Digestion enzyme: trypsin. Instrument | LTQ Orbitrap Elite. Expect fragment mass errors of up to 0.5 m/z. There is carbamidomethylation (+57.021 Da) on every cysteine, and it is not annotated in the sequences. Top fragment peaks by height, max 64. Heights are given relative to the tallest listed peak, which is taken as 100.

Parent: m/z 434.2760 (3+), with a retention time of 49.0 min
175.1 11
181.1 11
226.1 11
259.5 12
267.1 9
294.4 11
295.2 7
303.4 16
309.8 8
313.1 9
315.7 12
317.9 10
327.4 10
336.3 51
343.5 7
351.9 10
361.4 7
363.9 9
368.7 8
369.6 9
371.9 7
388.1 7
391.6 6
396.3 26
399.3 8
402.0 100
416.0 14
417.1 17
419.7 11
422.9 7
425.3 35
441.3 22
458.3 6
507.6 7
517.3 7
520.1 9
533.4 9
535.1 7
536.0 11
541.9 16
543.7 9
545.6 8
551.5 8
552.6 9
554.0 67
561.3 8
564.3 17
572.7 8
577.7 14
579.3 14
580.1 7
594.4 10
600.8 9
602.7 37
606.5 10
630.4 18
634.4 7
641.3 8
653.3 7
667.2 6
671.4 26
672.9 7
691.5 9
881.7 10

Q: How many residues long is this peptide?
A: 12 residues long.

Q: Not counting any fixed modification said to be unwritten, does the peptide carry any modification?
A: No modifications to list.

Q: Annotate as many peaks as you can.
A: 402.0 is y11+++ | 554.0 is y10++ | 336.3 is y6++ | 602.7 is y11++ | 671.4 is y6 | 441.3 is y8++ | 630.4 is b6 | 564.3 is b11++ | 259.5 is b5++ or y4++ | 315.7 is b6++ | 175.1 is y1 | 881.7 is y8 | 399.3 is y3-NH3

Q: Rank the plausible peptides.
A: PPPKPLPGTLKR
Confidence in the match: 99%

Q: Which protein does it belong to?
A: Disintegrin and metalloproteinase domain-containing protein 10 (ADAM10, A0A8C0TYF2), residues 710 to 721.

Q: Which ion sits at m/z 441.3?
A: The peak at m/z 441.3 comes from y8++, that is, the last 8 residues (PLPGTLKR), charge 2+.

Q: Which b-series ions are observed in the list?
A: b6 and b11.

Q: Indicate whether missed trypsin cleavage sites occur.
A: Missed after K11; count 1.